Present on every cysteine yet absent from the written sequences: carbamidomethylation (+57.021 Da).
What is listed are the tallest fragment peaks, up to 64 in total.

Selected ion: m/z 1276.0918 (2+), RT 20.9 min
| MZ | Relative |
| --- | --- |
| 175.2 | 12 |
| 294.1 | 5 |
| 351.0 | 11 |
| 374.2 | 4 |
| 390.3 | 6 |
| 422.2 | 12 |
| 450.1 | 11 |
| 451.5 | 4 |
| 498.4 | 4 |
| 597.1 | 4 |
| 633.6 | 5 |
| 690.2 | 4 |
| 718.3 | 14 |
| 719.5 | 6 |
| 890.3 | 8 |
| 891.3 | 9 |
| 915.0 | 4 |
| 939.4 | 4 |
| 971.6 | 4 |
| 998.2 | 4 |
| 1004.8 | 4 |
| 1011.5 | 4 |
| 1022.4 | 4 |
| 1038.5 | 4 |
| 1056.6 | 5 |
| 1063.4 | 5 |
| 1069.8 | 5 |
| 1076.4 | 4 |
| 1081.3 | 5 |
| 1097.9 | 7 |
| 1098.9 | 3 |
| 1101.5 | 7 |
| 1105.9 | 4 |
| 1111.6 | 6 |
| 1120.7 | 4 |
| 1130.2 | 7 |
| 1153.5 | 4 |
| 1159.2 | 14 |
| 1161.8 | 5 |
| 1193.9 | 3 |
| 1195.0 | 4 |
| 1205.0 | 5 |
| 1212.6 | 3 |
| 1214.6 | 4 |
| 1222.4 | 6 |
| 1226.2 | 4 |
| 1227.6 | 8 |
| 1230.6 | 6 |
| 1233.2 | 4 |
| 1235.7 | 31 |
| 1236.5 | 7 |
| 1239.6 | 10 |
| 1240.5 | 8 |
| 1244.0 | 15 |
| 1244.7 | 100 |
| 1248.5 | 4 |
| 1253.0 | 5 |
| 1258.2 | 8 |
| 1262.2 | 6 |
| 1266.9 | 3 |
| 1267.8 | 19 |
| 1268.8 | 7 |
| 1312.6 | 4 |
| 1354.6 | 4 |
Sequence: [Formyl]-HQGVM[Oxidation]VGMGQKDSYVGDEAQSKR
Certainty: 0.65
Other contenders: [Formyl]-HQGVMVGM[Oxidation]GQKDSYVGDEAQSKR (prob. 0.20)
Too few site-determining ions to place the modification firmly.
Fragment annotation (best match): 175.2: y1 +R, 390.3: y3 +SK, 718.3: y6 +EAQ, 890.3: y8 +GD, 1239.6: y11 +SYV, 1354.6: y12 +D, 294.1: b2 +[Formyl]-HQ, 351.0: b3 +G, 450.1: b4 +V, 597.1: b5 +M[Oxidation], 1312.6: b12, 422.2: a4, 891.3: y16-H2O²⁺ or y16-NH3²⁺, 719.5: y6 isotope, 1240.5: y11 isotope

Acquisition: Sample: Sus scrofa domesticus. The study asks which proteins in seminal plasma extracellular vesicles relate to sperm motility in boars. Eight Duroc boars were split into high and low sperm motility groups (four each), and vesicle proteomes were compared by label-free LC-MS/MS alongside whole-transcriptome sequencing. Experimental condition: strain: Duroc; material: seminal plasma extracellular vesicles; method: nano-LC C18, Orbitrap Fusion Lumos, positive mode, data-dependent acquisition. Digestion protease: trypsin. The peptide ions were fragmented by HCD. Expect fragment mass errors of up to 0.5 m/z.